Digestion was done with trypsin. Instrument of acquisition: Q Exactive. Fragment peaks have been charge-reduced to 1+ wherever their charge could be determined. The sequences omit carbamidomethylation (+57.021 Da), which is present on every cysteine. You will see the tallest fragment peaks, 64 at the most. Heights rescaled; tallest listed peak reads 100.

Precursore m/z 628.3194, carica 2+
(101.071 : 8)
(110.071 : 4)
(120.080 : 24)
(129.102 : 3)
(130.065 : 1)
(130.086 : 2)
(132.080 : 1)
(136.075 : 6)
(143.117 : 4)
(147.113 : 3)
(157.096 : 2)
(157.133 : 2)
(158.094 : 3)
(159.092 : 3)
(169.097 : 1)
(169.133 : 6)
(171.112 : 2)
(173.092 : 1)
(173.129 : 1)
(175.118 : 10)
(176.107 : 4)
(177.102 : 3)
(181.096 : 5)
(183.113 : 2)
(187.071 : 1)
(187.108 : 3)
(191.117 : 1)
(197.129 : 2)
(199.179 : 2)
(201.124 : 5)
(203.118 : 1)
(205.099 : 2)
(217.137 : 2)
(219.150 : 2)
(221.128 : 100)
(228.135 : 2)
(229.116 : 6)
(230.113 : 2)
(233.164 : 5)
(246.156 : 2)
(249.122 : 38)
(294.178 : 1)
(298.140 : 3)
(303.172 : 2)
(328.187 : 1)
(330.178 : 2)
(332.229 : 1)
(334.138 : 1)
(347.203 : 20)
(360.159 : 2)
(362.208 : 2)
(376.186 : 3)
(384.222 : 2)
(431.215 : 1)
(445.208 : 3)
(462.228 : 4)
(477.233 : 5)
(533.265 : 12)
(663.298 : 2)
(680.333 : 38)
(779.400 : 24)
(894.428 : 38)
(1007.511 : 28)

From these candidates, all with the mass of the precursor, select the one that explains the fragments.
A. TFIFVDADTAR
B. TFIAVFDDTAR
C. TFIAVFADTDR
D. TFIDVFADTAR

D. Count of matched b and y ions: 9 for A, 8 for B, 5 for C and 12 for D.

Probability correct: 0.99
Fragment matches:
120.080,Imm-F
158.094,y1-NH3
173.092,int(TA)
175.118,y1
187.071,int(AD)
201.124,int(ID-CO)
221.128,a2
229.116,int(ID)
246.156,y2
249.122,b2
328.187,int(IDV)
330.178,y3-NH3
334.138,int(FAD)
347.203,y3
362.208,b3
376.186,int(FID)
462.228,y4
477.233,b4
533.265,y5
680.333,y6
779.400,y7
894.428,y8
1007.511,y9